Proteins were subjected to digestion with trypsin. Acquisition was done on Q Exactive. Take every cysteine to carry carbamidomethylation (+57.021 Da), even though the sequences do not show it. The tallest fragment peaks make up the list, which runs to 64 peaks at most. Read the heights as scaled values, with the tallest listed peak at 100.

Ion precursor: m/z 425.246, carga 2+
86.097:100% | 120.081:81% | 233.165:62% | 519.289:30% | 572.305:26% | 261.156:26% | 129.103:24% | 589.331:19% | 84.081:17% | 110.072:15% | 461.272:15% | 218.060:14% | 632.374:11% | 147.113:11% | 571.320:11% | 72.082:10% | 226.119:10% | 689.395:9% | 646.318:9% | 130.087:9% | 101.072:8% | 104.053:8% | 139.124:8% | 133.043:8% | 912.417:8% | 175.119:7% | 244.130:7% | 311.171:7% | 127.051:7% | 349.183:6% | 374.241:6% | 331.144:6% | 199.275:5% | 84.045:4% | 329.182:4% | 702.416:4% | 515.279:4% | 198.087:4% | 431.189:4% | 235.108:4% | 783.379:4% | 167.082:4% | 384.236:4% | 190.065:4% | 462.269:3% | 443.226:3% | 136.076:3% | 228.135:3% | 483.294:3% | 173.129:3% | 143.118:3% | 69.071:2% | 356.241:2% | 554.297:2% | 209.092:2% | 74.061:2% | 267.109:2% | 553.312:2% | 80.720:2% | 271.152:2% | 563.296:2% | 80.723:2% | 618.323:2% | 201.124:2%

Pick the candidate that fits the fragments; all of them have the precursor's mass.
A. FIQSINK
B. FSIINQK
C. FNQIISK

A, i.e. FIQSINK.

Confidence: 0.99
Annotated peaks: 86.097 = imm(L/I); 120.081 = imm(F); 233.165 = a2; 572.305 = b5-NH3; 261.156 = b2; 129.103 = y1-H2O; 589.331 = b5; 84.081 = imm(K-NH3); 461.272 = y4; 147.113 = y1; 571.320 = b5-H2O; 130.087 = y1-NH3; 101.072 = imm(Q); 244.130 = y2-NH3; 311.171 = int IQS-H2O; 374.241 = y3; 84.045 = imm(Q-NH3); 329.182 = int IQS; 702.416 = y6; 443.226 = int QSIN; 228.135 = int IN; 173.129 = int SI-CO; 201.124 = int SI